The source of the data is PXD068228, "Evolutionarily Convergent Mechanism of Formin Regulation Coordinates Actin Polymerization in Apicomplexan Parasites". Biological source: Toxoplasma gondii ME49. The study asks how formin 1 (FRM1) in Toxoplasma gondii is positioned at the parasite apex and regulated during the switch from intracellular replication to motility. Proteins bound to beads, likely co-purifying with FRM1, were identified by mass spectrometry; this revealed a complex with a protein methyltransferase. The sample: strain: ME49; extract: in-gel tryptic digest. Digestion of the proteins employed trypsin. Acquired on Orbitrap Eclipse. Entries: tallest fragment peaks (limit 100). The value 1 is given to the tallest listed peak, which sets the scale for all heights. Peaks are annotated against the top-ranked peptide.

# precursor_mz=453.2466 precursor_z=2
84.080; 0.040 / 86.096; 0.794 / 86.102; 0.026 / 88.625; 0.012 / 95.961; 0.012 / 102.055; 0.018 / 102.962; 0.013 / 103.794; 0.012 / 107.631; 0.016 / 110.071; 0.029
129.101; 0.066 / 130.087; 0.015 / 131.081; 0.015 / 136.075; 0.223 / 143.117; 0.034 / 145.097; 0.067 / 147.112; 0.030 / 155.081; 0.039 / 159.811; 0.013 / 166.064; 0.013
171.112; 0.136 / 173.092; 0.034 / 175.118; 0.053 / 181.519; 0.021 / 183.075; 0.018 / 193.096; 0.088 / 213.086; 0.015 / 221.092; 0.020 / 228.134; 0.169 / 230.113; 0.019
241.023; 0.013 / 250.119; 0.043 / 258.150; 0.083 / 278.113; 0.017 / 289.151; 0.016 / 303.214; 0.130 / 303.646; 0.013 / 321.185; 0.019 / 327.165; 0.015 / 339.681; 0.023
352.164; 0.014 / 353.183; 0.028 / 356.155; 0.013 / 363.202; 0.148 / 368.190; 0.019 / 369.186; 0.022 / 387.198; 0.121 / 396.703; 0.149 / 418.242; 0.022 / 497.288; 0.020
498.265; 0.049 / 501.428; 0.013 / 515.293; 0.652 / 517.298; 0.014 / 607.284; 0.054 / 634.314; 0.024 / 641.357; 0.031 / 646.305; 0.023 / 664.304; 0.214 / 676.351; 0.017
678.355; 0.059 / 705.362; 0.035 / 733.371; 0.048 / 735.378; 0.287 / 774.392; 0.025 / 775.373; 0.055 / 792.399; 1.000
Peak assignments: y1 147.112, y2 303.214, y3 418.242, y4 515.293, y4²⁺ 258.150, y5 678.355, y5²⁺ 339.681, y6 735.378, y6²⁺ 368.190, y7 792.399, y7²⁺ 396.703, b2 171.112, b3 228.134, y1-H2O 129.101, y1-NH3 130.087, y4-H2O 497.288, y4-NH3 498.265, y7-H2O 774.392, y7-NH3 775.373, a2 143.117, int. GY-CO 193.096, int. PD 213.086, int. GY 221.092, int. GGY 278.113, int. PDR 369.186, K-NH3 immonium 84.080, L/I immonium 86.096, Y immonium 136.075
Match: IGGYPDRK (near certain, 99%)
Modified residues: none
Monoisotopic mass: 904.4767 Da
Taxon: Toxoplasma gondii
Observed mass: 904.479 Da